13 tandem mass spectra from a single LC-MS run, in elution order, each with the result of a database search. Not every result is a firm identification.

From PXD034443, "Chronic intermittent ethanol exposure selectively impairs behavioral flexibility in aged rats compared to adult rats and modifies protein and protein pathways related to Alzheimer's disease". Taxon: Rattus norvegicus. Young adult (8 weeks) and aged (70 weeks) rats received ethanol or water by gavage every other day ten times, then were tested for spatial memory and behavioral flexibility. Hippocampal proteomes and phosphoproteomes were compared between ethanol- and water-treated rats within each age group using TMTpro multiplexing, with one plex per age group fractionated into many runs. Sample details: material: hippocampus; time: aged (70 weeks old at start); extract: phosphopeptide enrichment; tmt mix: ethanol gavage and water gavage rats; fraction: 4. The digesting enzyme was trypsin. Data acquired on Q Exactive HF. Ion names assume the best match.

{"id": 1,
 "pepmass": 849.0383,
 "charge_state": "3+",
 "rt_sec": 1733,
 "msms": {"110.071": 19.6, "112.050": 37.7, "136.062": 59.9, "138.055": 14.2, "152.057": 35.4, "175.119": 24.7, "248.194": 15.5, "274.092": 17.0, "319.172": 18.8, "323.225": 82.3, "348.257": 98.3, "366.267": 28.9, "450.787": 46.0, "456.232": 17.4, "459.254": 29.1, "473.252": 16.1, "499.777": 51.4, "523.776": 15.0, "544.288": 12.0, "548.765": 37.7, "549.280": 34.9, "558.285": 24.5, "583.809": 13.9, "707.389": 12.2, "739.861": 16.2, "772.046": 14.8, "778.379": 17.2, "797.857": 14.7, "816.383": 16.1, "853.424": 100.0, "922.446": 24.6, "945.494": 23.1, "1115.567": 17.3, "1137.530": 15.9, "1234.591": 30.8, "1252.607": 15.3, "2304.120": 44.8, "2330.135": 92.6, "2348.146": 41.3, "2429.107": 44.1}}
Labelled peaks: 175.119 -> y1, 319.172 -> y3, 456.232 -> y4, 853.424 -> y8, 707.389 -> b4, 945.494 -> b6, 473.252 -> b6 2+, 523.776 -> b7 2+, 922.446 -> y9-H3PO4, 1137.530 -> y11-H3PO4, 1234.591 -> y12-H3PO4, 1115.567 -> b8-H3PO4, 558.285 -> b8-H3PO4 2+, 797.857 -> b12-H3PO4 2+, 816.383 -> prec-H3PO4 3+, 110.071 -> H immonium
Leading candidate: (+304.21)-DSLSTHTS(+79.97)PSQS(+79.97)PNSVHGSR
Assignment confidence: 95%

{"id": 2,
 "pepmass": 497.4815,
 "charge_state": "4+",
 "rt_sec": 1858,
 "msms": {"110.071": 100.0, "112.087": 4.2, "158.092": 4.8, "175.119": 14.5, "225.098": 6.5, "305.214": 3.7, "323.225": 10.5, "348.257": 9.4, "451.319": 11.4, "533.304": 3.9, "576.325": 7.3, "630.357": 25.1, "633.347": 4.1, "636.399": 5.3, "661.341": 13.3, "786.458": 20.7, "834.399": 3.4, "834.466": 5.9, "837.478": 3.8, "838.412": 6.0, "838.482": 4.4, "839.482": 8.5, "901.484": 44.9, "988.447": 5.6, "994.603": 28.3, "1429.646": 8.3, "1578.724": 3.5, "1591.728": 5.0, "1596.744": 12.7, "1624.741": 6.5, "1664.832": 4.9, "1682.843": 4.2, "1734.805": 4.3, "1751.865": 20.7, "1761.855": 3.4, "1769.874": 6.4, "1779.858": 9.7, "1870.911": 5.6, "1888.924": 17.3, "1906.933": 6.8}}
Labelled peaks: 175.119 -> y1, 533.304 -> y5, 630.357 -> y6, 786.458 -> y7, 901.484 -> y8, 158.092 -> y1-NH3, 988.447 -> b7-H3PO4, 110.071 -> H immonium, 112.087 -> R-NH3 immonium, 305.214 -> intact tag
Leading candidate: (+304.21)-HS(+79.97)SGSMDDRPSISAR
Assignment confidence: 40%
Runners-up: (+304.21)-HSSGS(+79.97)MDDRPSISAR, 25%; (+304.21)-HSS(+79.97)GSMDDRPSISAR, 25%
Same sequence; the site is what is uncertain.

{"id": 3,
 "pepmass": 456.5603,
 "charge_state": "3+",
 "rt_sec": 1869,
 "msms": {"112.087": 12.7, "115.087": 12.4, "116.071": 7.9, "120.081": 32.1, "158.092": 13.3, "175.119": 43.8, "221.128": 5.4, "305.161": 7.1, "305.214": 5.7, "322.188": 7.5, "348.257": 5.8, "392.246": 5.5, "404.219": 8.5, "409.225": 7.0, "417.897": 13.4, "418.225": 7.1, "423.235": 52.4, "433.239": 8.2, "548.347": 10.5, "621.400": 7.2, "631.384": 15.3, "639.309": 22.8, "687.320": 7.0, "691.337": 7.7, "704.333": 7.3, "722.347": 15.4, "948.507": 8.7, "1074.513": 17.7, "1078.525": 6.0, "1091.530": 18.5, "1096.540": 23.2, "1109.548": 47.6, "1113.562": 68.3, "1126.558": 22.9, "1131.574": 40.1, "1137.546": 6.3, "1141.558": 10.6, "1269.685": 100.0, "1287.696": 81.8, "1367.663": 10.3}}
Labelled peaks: 175.119 -> y1, 322.188 -> y2, 423.235 -> y3, 639.309 -> y5, 392.246 -> b1, 548.347 -> b2, 158.092 -> y1-NH3, 305.161 -> y2-NH3, 722.347 -> y6-H3PO4, 631.384 -> b3-H3PO4, 948.507 -> b6-H3PO4, 1367.663 -> prec, 112.087 -> R-NH3 immonium, 120.081 -> F immonium, 305.214 -> intact tag
Leading candidate: (+304.21)-SRT(+79.97)TDTFR
Assignment confidence: 98%

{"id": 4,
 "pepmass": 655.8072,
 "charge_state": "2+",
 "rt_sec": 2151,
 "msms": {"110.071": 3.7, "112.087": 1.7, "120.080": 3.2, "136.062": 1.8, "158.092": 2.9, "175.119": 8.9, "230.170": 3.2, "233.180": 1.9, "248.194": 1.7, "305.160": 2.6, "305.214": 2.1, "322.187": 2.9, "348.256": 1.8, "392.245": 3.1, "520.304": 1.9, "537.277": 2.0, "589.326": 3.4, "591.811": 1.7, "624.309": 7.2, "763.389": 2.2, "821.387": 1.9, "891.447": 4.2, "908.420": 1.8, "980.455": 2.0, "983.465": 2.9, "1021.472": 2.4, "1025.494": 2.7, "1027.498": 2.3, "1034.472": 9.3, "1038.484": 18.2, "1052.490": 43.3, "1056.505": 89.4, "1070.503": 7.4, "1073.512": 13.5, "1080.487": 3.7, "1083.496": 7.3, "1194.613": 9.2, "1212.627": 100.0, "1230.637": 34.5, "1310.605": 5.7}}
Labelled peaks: 175.119 -> y1, 322.187 -> y2, 537.277 -> y4, 624.309 -> y5, 392.245 -> b1, 520.304 -> b2, 158.092 -> y1-NH3, 305.160 -> y2-NH3, 821.387 -> y7-H3PO4, 589.326 -> b3-H3PO4, 763.389 -> b5-H3PO4, 891.447 -> b6-H3PO4, 1310.605 -> prec, 112.087 -> R-NH3 immonium, 120.080 -> F immonium, 305.214 -> intact tag
Leading candidate: (+304.21)-SQS(+79.97)SSQFR
Assignment confidence: 90%

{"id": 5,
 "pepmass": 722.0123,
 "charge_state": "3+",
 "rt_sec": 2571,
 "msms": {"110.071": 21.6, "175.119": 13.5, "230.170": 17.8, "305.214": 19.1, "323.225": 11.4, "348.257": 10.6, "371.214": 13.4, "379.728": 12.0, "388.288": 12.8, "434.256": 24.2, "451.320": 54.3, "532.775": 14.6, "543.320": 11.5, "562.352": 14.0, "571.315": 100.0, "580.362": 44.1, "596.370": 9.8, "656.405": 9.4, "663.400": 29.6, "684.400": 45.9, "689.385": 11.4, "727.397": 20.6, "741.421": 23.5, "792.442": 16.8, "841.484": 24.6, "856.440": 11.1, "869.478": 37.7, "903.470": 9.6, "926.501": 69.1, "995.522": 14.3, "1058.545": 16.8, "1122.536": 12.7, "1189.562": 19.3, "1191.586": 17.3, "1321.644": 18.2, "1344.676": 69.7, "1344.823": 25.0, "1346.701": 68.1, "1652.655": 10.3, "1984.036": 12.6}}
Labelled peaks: 451.320 -> y1, 580.362 -> y2, 727.397 -> y3, 856.440 -> y4, 434.256 -> b1, 571.315 -> b2, 684.400 -> b3, 741.421 -> b4, 371.214 -> b4 2+, 869.478 -> b5, 926.501 -> b6, 562.352 -> y2-H2O, 663.400 -> y3-CH4SO, 792.442 -> y4-CH4SO, 995.522 -> b7-H2O, 543.320 -> a2, 656.405 -> a3, 841.484 -> a5, 110.071 -> H immonium, 305.214 -> intact tag
Leading candidate: (+304.21)-EHLGQGSS(+79.97)QEM(+15.99)EK(+304.21)
Assignment confidence: 65%
Runners-up: (+304.21)-EHLGQGS(+79.97)SQEM(+15.99)EK(+304.21), 35%
Same sequence; the site is what is uncertain.

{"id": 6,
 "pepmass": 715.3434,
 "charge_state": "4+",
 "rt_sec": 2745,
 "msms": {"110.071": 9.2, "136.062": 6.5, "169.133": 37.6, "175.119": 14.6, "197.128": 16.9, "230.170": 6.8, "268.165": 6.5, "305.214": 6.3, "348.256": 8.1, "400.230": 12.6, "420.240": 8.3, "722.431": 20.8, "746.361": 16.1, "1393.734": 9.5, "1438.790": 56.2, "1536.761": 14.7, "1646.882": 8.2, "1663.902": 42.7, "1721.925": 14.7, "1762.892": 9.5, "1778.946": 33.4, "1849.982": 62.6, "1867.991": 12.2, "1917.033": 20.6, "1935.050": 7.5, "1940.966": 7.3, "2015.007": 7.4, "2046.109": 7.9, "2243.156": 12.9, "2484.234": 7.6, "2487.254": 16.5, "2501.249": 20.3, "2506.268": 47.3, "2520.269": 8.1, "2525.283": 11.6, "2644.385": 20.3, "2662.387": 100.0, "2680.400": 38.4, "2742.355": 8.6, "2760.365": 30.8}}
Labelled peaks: 175.119 -> y1, 722.431 -> y6, 420.240 -> b1, 746.361 -> b5, 2015.007 -> y14-H3PO4, 110.071 -> H immonium, 305.214 -> intact tag
Leading candidate: (+304.21)-DGPGDDRHS(+79.97)TK(+304.21)S(+79.97)DLPVHTR
Assignment confidence: 30%
Runners-up: (+304.21)-DGPGDDRHST(+79.97)K(+304.21)S(+79.97)DLPVHTR, 15%; (+304.21)-DGPGDDRHS(+79.97)T(+79.97)K(+304.21)SDLPVHTR, 10%; something unlisted, 45%
Same sequence; the site is what is uncertain.

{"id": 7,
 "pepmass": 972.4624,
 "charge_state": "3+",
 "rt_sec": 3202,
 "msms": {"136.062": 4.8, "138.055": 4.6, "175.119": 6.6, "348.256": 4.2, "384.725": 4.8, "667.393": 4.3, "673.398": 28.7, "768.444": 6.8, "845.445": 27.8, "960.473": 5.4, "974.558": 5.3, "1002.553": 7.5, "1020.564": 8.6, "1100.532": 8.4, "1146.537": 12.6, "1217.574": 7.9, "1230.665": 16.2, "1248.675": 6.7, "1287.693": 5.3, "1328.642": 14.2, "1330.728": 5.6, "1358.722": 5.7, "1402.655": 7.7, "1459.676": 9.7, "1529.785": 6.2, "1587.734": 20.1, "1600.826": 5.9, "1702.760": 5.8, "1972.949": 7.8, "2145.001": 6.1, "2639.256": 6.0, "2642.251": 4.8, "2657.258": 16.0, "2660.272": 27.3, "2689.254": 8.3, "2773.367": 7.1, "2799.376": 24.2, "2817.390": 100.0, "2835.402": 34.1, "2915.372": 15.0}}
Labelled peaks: 175.119 -> y1, 673.398 -> y7, 845.445 -> y9, 960.473 -> y10, 1146.537 -> y12, 1217.574 -> y13, 1402.655 -> y16, 1459.676 -> y17, 1587.734 -> y19, 1702.760 -> y20, 1100.532 -> b6, 1328.642 -> b8, 667.393 -> b3-H3PO4, 768.444 -> b4-H3PO4, 384.725 -> b4-H3PO4 2+, 1002.553 -> b6-H3PO4, 1230.665 -> b8-H3PO4, 1287.693 -> b9-H3PO4, 1358.722 -> b10-H3PO4, 1529.785 -> b13-H3PO4, 1600.826 -> b14-H3PO4, 1972.949 -> b18-H3PO4, 2145.001 -> b20-H3PO4, 2915.372 -> prec
Leading candidate: (+304.21)-HRS(+79.97)TPHLDGAGGGAAGEDGDLGLGSAR
Assignment confidence: 50%
Runners-up: (+304.21)-HRST(+79.97)PHLDGAGGGAAGEDGDLGLGSAR, 50%
Same sequence; the site is what is uncertain.

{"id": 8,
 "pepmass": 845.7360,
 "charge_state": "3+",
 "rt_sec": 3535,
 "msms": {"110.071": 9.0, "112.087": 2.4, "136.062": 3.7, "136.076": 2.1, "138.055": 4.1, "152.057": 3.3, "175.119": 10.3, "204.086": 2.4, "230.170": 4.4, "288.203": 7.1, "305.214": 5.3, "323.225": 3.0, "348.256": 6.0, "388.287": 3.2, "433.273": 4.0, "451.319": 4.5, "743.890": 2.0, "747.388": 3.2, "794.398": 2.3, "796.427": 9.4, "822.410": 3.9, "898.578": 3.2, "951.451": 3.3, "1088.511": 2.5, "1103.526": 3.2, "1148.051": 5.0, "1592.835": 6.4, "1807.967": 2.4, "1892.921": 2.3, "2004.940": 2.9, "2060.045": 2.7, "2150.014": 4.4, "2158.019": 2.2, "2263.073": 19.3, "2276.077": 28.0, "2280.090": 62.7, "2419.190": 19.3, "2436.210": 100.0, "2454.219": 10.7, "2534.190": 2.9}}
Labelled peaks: 175.119 -> y1, 288.203 -> y2, 822.410 -> y6, 951.451 -> y7, 1088.511 -> y8, 794.398 -> y12 2+, 433.273 -> b1, 2004.940 -> y16-H3PO4, 743.890 -> b10-H3PO4 2+, 1892.921 -> b13-H3PO4, 2150.014 -> b15-H3PO4, 110.071 -> H immonium, 112.087 -> R-NH3 immonium, 136.076 -> Y immonium, 305.214 -> intact tag
Leading candidate: (+304.21)-QS(+79.97)FNSRETLHEYNQELR
Assignment confidence: 50%
Runners-up: (+304.21)-QSFNS(+79.97)RETLHEYNQELR, 45%
Same sequence; the site is what is uncertain.

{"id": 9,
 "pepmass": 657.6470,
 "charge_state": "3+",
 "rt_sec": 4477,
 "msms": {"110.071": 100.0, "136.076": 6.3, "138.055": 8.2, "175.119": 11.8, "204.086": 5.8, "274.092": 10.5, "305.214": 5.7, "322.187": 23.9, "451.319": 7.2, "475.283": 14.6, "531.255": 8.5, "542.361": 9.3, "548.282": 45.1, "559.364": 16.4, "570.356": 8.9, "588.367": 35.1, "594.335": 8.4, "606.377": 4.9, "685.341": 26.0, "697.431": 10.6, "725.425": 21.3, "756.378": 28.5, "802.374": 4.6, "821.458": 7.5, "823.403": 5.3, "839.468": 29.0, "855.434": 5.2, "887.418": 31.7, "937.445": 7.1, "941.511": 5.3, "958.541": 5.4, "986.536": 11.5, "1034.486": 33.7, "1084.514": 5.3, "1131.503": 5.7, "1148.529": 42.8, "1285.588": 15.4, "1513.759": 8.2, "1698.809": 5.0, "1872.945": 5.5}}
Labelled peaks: 175.119 -> y1, 322.187 -> y2, 548.282 -> y4, 685.341 -> y5, 756.378 -> y6, 887.418 -> y7, 1034.486 -> y8, 1148.529 -> y9, 1285.588 -> y10, 823.403 -> b4, 937.445 -> b5, 1084.514 -> b6, 531.255 -> y4-NH3, 1131.503 -> y9-NH3, 475.283 -> b2-H3PO4, 588.367 -> b3-H3PO4, 725.425 -> b4-H3PO4, 839.468 -> b5-H3PO4, 986.536 -> b6-H3PO4, 110.071 -> H immonium, 305.214 -> intact tag
Leading candidate: (+304.21)-TS(+79.97)IHNFMAHPEFR
Assignment confidence: 65%
Runners-up: (+304.21)-T(+79.97)SIHNFMAHPEFR, 30%
Same sequence; the site is what is uncertain.

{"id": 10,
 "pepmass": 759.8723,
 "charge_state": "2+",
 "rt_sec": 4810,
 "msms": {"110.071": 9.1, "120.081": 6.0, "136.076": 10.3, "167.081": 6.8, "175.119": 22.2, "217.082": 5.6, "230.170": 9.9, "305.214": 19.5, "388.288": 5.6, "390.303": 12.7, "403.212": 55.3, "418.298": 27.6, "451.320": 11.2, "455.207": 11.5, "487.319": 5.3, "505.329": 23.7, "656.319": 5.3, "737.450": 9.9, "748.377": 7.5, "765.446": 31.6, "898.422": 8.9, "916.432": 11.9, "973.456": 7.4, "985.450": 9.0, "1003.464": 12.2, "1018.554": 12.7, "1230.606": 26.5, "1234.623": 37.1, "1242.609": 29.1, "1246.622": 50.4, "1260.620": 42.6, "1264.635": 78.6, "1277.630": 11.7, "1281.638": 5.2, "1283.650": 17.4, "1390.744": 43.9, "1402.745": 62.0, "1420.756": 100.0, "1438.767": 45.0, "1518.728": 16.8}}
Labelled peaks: 175.119 -> y1, 403.212 -> y3, 418.298 -> b1, 505.329 -> b2, 765.446 -> b4, 656.319 -> y6-H3PO4, 916.432 -> y8-H3PO4, 1003.464 -> y9-H3PO4, 487.319 -> b2-H2O, 1018.554 -> b7-H3PO4, 390.303 -> a1, 737.450 -> a4, 1518.728 -> prec, 136.076 -> Y immonium, 305.214 -> intact tag
Leading candidate: (+304.21)-LSPYPSS(+79.97)PMR
Assignment confidence: 85%
Runners-up: (+304.21)-LSPYPS(+79.97)SPMR, 10%
Same sequence; the site is what is uncertain.

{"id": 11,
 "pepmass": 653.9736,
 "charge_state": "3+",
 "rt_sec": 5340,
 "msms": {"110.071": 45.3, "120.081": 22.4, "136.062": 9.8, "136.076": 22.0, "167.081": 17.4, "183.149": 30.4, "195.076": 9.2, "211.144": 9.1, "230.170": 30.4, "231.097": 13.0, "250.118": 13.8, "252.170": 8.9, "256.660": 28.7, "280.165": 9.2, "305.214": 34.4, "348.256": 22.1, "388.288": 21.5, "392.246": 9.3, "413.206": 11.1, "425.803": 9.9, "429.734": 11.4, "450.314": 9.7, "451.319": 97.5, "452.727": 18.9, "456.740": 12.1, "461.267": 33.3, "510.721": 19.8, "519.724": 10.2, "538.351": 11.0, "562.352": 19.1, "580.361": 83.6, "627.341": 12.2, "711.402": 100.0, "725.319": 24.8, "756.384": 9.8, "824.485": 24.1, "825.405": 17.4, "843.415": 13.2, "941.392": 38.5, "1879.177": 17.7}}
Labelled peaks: 451.319 -> y1, 580.361 -> y2, 711.402 -> y3, 824.485 -> y4, 392.246 -> b1, 562.352 -> y2-H2O, 725.319 -> b4-H2O, 941.392 -> b6-H3PO4, 183.149 -> internal-PL-CO, 211.144 -> internal-PL, 305.214 -> intact tag
Leading candidate: (+304.21)-SS(+79.97)PSES(+79.97)PLMEK(+304.21)
Assignment confidence: 65%
Runners-up: (+304.21)-SS(+79.97)PS(+79.97)ESPLMEK(+304.21), 35%
Same sequence; the site is what is uncertain.

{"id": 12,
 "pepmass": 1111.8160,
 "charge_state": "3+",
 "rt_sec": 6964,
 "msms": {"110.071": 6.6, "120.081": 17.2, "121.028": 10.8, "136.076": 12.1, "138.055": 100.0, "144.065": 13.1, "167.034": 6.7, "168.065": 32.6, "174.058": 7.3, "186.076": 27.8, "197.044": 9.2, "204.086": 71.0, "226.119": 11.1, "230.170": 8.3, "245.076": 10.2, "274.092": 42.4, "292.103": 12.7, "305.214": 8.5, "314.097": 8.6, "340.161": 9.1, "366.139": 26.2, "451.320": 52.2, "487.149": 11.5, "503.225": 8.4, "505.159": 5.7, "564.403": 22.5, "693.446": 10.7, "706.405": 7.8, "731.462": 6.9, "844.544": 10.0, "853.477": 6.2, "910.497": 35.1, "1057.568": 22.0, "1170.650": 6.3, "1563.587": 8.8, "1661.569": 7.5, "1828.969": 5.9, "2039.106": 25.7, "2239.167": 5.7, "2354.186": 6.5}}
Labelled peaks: 451.320 -> y1, 564.403 -> y2, 693.446 -> y3, 853.477 -> y4, 910.497 -> y5, 1057.568 -> y6, 1170.650 -> y7, 1828.969 -> y12, 2039.106 -> y14, 174.058 -> b1, 505.159 -> b4, 1661.569 -> b13, 2239.167 -> y16-H3PO4, 2354.186 -> y17-H3PO4, 487.149 -> b4-H2O, 1563.587 -> b13-H3PO4, 340.161 -> internal-PQN, 503.225 -> internal-PQNY, 120.081 -> F immonium, 136.076 -> Y immonium, 305.214 -> intact tag
Leading candidate: (+42.01)-MEDSMDMDMS(+79.97)PLRPQNYLFGC(+57.02)ELK(+304.21)
Assignment confidence: 98%

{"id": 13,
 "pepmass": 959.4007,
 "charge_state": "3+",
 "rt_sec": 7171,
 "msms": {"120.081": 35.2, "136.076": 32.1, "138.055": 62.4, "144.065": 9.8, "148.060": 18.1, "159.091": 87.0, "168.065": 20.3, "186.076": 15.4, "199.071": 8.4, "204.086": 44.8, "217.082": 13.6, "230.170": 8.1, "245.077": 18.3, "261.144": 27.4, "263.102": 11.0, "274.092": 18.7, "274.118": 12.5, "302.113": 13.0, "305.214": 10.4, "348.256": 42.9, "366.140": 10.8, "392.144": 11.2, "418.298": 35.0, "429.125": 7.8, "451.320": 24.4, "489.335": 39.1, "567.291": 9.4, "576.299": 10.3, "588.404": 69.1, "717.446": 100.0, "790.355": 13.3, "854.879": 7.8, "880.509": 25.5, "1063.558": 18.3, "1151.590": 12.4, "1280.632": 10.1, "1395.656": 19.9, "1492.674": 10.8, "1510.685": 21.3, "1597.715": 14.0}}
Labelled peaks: 148.060 -> y1, 261.144 -> y2, 790.355 -> y6, 418.298 -> b1, 489.335 -> b2, 588.404 -> b3, 717.446 -> b4, 880.509 -> b5, 1151.590 -> b8-H3PO4, 1280.632 -> b9-H3PO4, 1395.656 -> b10-H3PO4, 1510.685 -> b11-H3PO4, 1597.715 -> b12-H3PO4, 199.071 -> internal-SE-H2O, 217.082 -> internal-SE, 245.077 -> internal-ED, 263.102 -> internal-FD, 274.118 -> internal-DW-CO, 302.113 -> internal-DW, 392.144 -> internal-EFD, 120.081 -> F immonium, 136.076 -> Y immonium, 159.091 -> W immonium, 305.214 -> intact tag
Leading candidate: (+304.21)-IAVEYS(+79.97)DSEDDSEFDEVDWLE
Assignment confidence: 70%
Runners-up: (+304.21)-IAVEYSDS(+79.97)EDDSEFDEVDWLE, 25%
Same sequence; the site is what is uncertain.